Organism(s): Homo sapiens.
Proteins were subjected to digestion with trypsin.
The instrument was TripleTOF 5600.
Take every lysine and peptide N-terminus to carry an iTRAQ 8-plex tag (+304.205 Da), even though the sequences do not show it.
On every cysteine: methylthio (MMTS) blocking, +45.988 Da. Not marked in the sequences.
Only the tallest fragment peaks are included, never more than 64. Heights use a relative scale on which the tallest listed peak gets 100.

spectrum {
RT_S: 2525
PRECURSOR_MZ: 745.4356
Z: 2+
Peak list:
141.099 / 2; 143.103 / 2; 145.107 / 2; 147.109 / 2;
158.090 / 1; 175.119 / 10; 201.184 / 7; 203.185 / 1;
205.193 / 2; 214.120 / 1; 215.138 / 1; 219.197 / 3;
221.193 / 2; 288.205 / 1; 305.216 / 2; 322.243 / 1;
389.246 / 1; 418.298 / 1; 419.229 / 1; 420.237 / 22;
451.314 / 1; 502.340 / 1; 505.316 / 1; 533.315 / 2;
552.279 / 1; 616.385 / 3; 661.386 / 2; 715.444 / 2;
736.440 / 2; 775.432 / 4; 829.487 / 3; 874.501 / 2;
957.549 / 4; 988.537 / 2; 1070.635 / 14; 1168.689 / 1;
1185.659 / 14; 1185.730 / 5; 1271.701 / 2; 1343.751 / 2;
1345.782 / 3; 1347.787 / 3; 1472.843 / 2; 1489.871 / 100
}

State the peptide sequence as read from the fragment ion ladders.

The precursor at m/z 745.4356 with charge 2+ has a neutral mass of 1488.857 Da.

y ions, from the C-terminus, starting at water plus a proton (19.018):
y1 175.119: +156.101 = R
y2 288.205: +113.086 = L/I
y3 389.246: +101.041 = T
y4 502.340: +113.094 = L/I
y5 616.385: +114.045 = N
y6 715.444: +99.059 = V
y7 829.487: +114.043 = N
y8 957.549: +128.062 = Q
y9 1070.635: +113.086 = L/I
The whole peptide (MH+) lies 419.23 above the last y ion, matching D with the terminal +304.21

b series read N-terminus first; origin at a proton (1.007):
b1 420.237: +419.230 = D with the terminal +304.21
b2 533.315: +113.078 = L/I
b3 661.386: +128.071 = Q
b4 775.432: +114.046 = N
b5 874.501: +99.069 = V
b6 988.537: +114.036 = N

Answer: the peptide is DLQNVNITLR, with calculated mass 1488.857 Da. The mass differences alone cannot distinguish L from I.

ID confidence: very strong, 99%
What each peak is: 158.090 y1-NH3; 175.119 y1; 288.205 y2; 389.246 y3; 420.237 b1; 502.340 y4; 533.315 b2; 616.385 y5; 661.386 b3; 715.444 y6; 736.440 parent-H2O²⁺; 775.432 b4; 829.487 y7; 874.501 b5; 957.549 y8; 988.537 b6; 1070.635 y9; 1185.659 b8-NH3; 1489.871 parent